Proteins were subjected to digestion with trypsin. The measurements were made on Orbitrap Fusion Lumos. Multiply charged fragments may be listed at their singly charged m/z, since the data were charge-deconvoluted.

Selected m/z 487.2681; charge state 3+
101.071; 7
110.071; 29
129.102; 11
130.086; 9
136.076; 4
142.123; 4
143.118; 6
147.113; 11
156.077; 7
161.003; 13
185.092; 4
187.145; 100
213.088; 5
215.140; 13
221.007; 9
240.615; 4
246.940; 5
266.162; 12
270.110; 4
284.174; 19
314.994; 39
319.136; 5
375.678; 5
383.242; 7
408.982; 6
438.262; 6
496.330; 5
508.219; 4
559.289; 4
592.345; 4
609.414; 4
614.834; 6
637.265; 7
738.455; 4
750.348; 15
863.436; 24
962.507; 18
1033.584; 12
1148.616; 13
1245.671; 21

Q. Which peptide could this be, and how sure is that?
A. TLPDGTHELIVHK [99%]

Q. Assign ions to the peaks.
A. 110.071 is H immonium | 129.102 is y1-H2O | 130.086 is y1-NH3 | 147.113 is y1 | 185.092 is internal PD-CO | 187.145 is a2 | 213.088 is internal PD | 215.140 is b2 | 266.162 is y2-H2O | 270.110 is internal PDG | 284.174 is y2 | 383.242 is y3 | 438.262 is y7 2+ | 496.330 is y4 | 508.219 is internal PDGTH | 609.414 is y5 | 637.265 is internal PDGTHE | 738.455 is y6 | 1033.584 is y9 | 1148.616 is y10 | 1245.671 is y11

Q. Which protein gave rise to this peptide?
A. Dedicator of cytokinesis protein 4 (DOCK4, Q8N1I0), residues 517 to 529.